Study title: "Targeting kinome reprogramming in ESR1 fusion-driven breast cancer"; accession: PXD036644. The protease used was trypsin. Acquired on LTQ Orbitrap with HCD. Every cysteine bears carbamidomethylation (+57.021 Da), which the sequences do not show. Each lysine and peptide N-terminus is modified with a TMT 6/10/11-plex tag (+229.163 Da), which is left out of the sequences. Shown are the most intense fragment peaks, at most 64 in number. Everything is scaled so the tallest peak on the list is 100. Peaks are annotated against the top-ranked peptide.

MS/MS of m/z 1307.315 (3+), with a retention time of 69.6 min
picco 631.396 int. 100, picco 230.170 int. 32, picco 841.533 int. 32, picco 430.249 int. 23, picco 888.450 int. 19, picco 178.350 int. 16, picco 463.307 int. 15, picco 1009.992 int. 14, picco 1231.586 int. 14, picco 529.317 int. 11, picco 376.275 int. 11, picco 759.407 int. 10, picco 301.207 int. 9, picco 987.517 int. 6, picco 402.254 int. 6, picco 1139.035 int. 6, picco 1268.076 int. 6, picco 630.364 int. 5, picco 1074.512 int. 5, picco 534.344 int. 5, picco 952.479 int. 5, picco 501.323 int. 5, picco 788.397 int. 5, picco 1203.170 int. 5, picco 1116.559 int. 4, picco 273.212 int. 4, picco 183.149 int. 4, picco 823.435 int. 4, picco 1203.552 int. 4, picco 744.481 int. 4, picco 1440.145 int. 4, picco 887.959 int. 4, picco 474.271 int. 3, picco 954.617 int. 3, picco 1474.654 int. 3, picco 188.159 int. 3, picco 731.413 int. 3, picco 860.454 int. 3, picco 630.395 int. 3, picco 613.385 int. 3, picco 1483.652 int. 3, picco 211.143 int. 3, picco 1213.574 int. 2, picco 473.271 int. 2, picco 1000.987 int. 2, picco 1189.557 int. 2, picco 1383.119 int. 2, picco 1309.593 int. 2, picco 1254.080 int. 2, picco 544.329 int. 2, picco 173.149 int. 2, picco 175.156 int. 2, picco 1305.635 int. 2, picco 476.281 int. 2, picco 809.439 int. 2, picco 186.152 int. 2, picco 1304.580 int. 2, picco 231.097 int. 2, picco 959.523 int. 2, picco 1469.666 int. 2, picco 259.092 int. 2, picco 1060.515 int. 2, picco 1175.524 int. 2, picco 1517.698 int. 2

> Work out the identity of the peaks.
183.15 is int LP-CO | 211.14 is int LP | 230.17 is tag ion | 231.10 is int TE | 259.09 is int EE | 273.21 is a1 | 301.21 is b1 | 376.28 is y1 | 402.25 is a2 | 430.25 is b2 | 463.31 is y2 | 501.32 is a3 | 529.32 is b3 | 534.34 is y3 | 544.33 is int GKE | 613.39 is y4-H2O | 630.36 is b4 | 631.40 is y4 | 731.41 is a5 | 744.48 is y5 | 759.41 is b5 | 823.44 is b11^2+ | 841.53 is y6 | 860.45 is a6 | 887.96 is b12^2+ | 888.45 is b6 | 952.48 is b13^2+ | 954.62 is y7 | 959.52 is a7 | 987.52 is b7 | 1000.99 is b14-H2O^2+ | 1009.99 is b14^2+ | 1074.51 is b15^2+ | 1116.56 is b8 | 1139.04 is b16^2+ | 1203.55 is b17^2+ | 1213.57 is b9-H2O | 1231.59 is b9 | 1268.08 is b18^2+ | 1309.59 is b19-H2O^2+ | 1383.12 is b20^2+ | 1440.15 is b21^2+ | 1474.65 is b22-H2O^2+ | 1483.65 is b22^2+

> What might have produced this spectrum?
AEVTEEVEDGKEEDEEEETENSLPIPASK, confident

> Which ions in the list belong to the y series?
y1, y2, y3, y4, y5, y6 and y7.